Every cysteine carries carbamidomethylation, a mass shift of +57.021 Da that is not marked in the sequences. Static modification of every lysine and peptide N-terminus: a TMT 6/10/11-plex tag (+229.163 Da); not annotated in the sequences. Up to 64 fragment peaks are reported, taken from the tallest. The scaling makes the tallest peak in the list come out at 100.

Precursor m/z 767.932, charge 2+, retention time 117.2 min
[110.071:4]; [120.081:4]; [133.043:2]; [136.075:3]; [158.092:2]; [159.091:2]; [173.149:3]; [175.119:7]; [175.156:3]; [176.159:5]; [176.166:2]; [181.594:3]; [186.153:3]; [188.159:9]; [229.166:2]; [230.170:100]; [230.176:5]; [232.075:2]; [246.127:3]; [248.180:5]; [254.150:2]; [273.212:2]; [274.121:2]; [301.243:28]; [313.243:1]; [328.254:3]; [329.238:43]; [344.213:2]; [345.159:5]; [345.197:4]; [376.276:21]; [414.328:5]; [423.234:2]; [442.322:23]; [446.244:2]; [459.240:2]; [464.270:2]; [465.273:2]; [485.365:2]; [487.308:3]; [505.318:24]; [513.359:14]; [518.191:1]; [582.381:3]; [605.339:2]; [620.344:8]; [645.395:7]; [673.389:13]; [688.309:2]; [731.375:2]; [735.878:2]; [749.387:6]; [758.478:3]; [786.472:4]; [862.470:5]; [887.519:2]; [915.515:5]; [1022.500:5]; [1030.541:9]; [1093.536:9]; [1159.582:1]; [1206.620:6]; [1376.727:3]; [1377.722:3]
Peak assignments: 376.276 -> y1 +K, 505.318 -> y2 +E, 620.344 -> y3 +D, 749.387 -> y4 +E, 862.470 -> y5 +L, 1022.500 -> y6 +C, 1093.536 -> y7 +A, 1206.620 -> y8 +I, 329.238 -> b1 +V, 442.322 -> b2 +I, 513.359 -> b3 +A, 673.389 -> b4 +C, 786.472 -> b5 +L, 915.515 -> b6 +E, 1030.541 -> b7 +D, 1159.582 -> b8 +E, 487.308 -> y2-18, 731.375 -> y4-18, 301.243 -> a1, 414.328 -> a2, 485.365 -> a3, 645.395 -> a4, 758.478 -> a5, 887.519 -> a6, 232.075 -> int. AC, 246.127 -> int. CL-28, 274.121 -> int. CL, 345.159 -> int. IAC, 518.191 -> int. CLED, 133.043 -> Imm-C(cam), 230.170 -> whole tag
Peptide: VIACLEDEK, probability 0.99
Elemental formula: C61[13C]8H117N13[15N]2O21S
Explained intensity: 79%
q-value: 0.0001
Measured neutral mass: 1533.849 Da
Order taken from the database: none

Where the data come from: Biological source: Sus scrofa domesticus. Sample details: material: lung tissue; tmt mix: control and hydrogen sulfide inhalation lung samples; fraction: fraction 4. Digestion protease: trypsin. MS instrument: Orbitrap Fusion Lumos | fragmentation: HCD.